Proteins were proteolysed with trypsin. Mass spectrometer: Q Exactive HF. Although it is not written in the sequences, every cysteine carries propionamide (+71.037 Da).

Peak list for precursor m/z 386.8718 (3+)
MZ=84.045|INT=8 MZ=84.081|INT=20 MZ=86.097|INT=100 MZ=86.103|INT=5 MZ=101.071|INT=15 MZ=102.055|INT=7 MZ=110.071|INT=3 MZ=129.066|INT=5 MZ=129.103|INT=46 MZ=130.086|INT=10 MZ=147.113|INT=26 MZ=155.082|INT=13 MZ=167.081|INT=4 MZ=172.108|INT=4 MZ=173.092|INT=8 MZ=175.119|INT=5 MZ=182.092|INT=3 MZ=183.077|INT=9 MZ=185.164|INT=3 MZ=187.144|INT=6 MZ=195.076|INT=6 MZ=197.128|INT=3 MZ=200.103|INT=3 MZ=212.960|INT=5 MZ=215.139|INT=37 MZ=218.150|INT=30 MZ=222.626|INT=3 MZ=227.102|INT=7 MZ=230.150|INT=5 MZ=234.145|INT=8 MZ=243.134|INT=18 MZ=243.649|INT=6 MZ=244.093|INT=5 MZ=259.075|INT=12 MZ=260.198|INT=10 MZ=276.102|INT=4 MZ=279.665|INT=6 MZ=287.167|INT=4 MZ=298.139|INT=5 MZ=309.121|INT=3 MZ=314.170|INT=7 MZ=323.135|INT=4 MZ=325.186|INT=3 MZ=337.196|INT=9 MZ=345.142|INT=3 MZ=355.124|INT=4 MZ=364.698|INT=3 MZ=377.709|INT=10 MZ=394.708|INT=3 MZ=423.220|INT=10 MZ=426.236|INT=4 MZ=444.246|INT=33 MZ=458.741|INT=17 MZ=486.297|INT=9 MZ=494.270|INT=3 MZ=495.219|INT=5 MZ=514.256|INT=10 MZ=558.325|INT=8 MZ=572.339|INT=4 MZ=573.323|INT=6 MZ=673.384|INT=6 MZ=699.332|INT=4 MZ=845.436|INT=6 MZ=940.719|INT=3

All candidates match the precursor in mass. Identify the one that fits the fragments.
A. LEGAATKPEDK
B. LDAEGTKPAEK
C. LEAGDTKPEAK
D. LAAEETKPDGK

C. Ion types: b and y; matched: 4 for A, 6 for B, 13 for C and 2 for D.

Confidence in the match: very strong, 99%
Peak assignments: 84.045 imm. E-H2O, 84.081 imm. K-NH3, 86.097 imm. L/I, 101.071 internal AG-CO, 102.055 imm. E, 129.066 internal AG, 129.103 y1-H2O, 130.086 y1-NH3, 147.113 y1, 215.139 a2, 218.150 y2, 222.626 y4++, 227.102 internal PE, 230.150 internal TK, 243.134 b2, 244.093 internal AGD, 298.139 internal PEA, 314.170 b3, 337.196 y6++, 345.142 internal AGDT, 394.708 y7++, 423.220 y8++, 426.236 y4-H2O, 444.246 y4, 458.741 y9++, 514.256 y10-H2O++, 572.339 y5, 673.384 y6, 845.436 y8